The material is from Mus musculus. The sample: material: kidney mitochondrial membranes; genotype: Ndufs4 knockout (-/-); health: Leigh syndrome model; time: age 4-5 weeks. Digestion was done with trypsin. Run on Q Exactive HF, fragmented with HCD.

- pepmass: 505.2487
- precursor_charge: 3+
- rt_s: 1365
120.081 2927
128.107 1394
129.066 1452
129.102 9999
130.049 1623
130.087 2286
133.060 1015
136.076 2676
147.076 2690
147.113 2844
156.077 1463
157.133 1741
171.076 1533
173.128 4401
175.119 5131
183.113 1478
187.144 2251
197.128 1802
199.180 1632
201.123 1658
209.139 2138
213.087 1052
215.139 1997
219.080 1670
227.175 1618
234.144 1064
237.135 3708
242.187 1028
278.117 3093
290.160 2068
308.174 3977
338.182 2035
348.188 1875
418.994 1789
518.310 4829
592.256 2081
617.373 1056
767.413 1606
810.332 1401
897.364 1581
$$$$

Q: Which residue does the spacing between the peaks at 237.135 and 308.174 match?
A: The gap equals 71.039 and corresponds to alanine (A), which has a residue mass of 71.037.

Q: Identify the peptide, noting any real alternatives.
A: {"HVAPLVSSMDENSK": "99%"}

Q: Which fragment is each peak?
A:
mz,ion
129.102,y1-H2O
518.310,b5
308.174,b3
237.135,b2
147.113,y1
130.087,y1-NH3
209.139,a2
592.256,y5
290.160,b3-H2O
348.188,y3
897.364,y8
810.332,y7
234.144,y2
617.373,b6

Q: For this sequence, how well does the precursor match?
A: The calculated m/z is 505.2487, so the error is 0.0 ppm.

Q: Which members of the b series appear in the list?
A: b2, b3, b5 and b6.

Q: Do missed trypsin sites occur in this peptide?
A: Missed cleavages: none.

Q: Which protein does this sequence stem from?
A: Short/branched chain specific acyl-CoA dehydrogenase, mitochondrial (Acadsb, Q9DBL1), residues 75 to 88.